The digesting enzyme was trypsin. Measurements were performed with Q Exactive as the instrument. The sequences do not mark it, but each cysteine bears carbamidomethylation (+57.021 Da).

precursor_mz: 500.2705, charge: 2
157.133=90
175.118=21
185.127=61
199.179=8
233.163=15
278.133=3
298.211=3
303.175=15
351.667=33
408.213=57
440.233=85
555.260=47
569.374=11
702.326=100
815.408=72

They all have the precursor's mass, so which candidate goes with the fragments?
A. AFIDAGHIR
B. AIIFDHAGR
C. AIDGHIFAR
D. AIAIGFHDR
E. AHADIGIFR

B fits best. In terms of matched b and y ions, the counts are 1 for A, 11 for B, 4 for C, 4 for D and 1 for E.

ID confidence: 99%
What each peak is: 175.118 = y1; 303.175 = y3; 440.233 = y4; 555.260 = y5; 278.133 = y5 2+; 702.326 = y6; 351.667 = y6 2+; 815.408 = y7; 408.213 = y7 2+; 185.127 = b2; 298.211 = b3; 157.133 = a2